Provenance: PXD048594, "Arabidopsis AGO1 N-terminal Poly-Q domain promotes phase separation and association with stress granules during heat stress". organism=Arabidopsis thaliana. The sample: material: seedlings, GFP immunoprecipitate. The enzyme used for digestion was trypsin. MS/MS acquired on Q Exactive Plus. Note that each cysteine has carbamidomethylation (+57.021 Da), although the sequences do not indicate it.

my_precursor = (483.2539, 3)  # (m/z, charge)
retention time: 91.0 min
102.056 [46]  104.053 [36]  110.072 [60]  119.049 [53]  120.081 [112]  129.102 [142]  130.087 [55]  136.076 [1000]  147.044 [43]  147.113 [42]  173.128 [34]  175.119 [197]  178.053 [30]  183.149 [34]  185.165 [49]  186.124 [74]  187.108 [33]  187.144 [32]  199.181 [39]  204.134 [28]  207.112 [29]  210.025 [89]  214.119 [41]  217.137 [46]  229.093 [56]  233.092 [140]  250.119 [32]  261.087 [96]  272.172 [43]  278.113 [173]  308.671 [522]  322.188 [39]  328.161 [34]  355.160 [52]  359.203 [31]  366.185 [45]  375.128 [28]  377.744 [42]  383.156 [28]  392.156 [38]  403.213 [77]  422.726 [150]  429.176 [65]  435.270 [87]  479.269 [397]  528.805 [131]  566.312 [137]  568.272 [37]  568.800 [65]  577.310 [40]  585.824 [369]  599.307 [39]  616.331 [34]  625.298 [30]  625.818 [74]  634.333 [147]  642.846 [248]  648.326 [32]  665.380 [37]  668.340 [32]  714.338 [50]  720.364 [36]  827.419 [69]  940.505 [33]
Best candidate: YNNVLLDGRPMR, almost certain, 99%
Molecular formula: C62H102N20O18S
Theoretical neutral mass: 1446.7402 Da
Bond coverage: 9 of 11
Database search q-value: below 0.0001
Order taken from the database: G8-R9, P10-M11
Fragment assignments: imm(M) at 104.05 | imm(Y) at 136.08 | y1 at 175.12 | NV-CO internal at 186.12 | NV internal at 214.12 | NN internal at 229.09 | a2 at 250.12 | b2-NH3 at 261.09 | b2 at 278.11 | y5^2 at 308.67 | NNV internal at 328.16 | y6^2 at 366.19 | b3-NH3 at 375.13 | b3 at 392.16 | y3 at 403.21 | y7^2 at 422.73 | y8^2 at 479.27 | y9^2 at 528.81 | y10-NH3^2 at 577.31 | y10^2 at 585.82 | y5-NH3 at 599.31 | y5 at 616.33 | y11-NH3^2 at 634.33 | y11^2 at 642.85 | y6-NH3 at 714.34 | y7-NH3 at 827.42 | y8-NH3 at 940.51